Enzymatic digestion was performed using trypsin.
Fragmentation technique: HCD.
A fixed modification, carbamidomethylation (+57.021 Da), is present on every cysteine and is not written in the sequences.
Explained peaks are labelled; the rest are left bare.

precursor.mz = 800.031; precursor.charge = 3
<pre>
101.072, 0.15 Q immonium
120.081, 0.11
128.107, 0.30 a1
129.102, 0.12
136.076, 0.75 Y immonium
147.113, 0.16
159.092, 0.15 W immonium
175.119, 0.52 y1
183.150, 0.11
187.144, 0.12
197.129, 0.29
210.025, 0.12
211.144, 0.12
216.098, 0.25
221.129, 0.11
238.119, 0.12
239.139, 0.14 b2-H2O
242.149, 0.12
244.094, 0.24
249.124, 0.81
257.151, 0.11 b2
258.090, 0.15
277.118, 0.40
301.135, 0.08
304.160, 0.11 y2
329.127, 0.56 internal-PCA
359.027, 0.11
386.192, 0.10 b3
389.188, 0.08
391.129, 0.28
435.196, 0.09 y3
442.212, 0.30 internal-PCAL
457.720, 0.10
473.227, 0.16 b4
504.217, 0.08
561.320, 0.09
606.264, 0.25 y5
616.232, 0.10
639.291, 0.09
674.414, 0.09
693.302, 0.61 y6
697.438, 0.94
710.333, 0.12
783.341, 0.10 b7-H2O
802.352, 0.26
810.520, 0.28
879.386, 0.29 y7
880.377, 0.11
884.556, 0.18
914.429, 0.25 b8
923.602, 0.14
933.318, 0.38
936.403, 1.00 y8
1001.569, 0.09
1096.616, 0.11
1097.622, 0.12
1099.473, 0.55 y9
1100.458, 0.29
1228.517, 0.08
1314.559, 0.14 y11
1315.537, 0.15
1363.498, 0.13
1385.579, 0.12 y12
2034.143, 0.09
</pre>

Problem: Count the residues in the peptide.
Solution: It contains 21 residues.

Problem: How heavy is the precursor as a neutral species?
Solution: 2397.071 Da [(m/z − 1.00728) × 3].

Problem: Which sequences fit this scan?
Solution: [+42.0106]-LTESPCALVASQYGWSGNMER
Estimated confidence: secure
Runners-up: none

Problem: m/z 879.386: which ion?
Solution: Ion y7 is the peak at m/z 879.386: the last 7 residues (WSGNMER), charge 1+.

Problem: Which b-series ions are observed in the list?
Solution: b2, b3, b4 and b8.